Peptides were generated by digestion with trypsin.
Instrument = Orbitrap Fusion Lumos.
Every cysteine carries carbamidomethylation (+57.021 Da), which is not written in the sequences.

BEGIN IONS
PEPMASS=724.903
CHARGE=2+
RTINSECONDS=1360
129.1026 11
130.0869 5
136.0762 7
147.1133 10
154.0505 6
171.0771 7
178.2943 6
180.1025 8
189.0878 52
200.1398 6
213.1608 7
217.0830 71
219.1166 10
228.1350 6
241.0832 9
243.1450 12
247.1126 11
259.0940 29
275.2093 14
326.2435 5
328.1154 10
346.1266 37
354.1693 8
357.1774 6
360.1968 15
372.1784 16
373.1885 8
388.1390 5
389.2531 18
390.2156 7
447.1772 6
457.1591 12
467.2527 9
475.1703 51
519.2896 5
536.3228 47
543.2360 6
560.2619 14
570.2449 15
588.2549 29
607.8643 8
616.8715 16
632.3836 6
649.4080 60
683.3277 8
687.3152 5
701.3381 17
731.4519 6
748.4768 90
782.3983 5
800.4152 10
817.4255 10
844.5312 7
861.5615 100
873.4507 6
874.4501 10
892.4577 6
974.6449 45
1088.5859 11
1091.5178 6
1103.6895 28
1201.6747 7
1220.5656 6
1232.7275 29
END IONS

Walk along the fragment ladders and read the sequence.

Converting the precursor at m/z 724.903 (2+) to neutral mass gives 1447.791 Da.

Beginning at water plus a proton (19.018), read the y ions from the C-terminus:
y1 147.1133: +128.0955 = K
y2 275.2093: +128.0960 = K
y3 389.2531: +114.0438 = N
y4 536.3228: +147.0697 = F
y5 649.4080: +113.0852 = L/I
y6 748.4768: +99.0688 = V
y7 861.5615: +113.0847 = L/I
y8 974.6449: +113.0834 = L/I
y9 1103.6895: +129.0446 = E
y10 1232.7275: +129.0380 = E
How far from the last y ion to MH+? 216.07 = a gap (could be D + T, or E + S, in either order)

The b series goes from the N-terminus, and its starting value is a proton (1.007):
b2 217.0830: +216.0757 = a gap (could be D + T, or E + S, in either order)
b3 346.1266: +129.0436 = E
b4 475.1703: +129.0437 = E
b5 588.2549: +113.0846 = L/I
b6 701.3381: +113.0832 = L/I
b7 800.4152: +99.0771 = V

Putting the steps together: (216.0757 Da)EELLVLFNKK. This is not a full sequence. Mass does not tell L from I, so L stands for either.

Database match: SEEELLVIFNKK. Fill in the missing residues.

- SE: calculated 216.075, observed 216.0757
The peptide's calculated mass is 1447.792 Da.

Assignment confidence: confident
Explained peaks:
| m/z | ion |
|---|---|
| 147.1133 | y(1) |
| 275.2093 | y(2) |
| 389.2531 | y(3) |
| 536.3228 | y(4) |
| 649.4080 | y(5) |
| 748.4768 | y(6) |
| 861.5615 | y(7) |
| 974.6449 | y(8) |
| 1103.6895 | y(9) |
| 1232.7275 | y(10) |
| 616.8715 | y(10)^2+ |
| 217.0830 | b(2) |
| 346.1266 | b(3) |
| 475.1703 | b(4) |
| 588.2549 | b(5) |
| 701.3381 | b(6) |
| 800.4152 | b(7) |
| 129.1026 | y(1)-18 |
| 130.0869 | y(1)-17 |
| 632.3836 | y(5)-17 |
| 731.4519 | y(6)-17 |
| 844.5312 | y(7)-17 |
| 607.8643 | y(10)-18^2+ |
| 328.1154 | b(3)-18 |
| 457.1591 | b(4)-18 |
| 570.2449 | b(5)-18 |
| 683.3277 | b(6)-18 |
| 782.3983 | b(7)-18 |
| 189.0878 | a(2) |
| 447.1772 | a(4) |
| 560.2619 | a(5) |
| 213.1608 | int. LV |
| 241.0832 | int. EE-18 |
| 243.1450 | int. NK |
| 259.0940 | int. EE |
| 326.2435 | int. LLV |
| 354.1693 | int. EEL-18 |
| 372.1784 | int. EEL |
| 388.1390 | int. EEE |
| 390.2156 | int. FNK |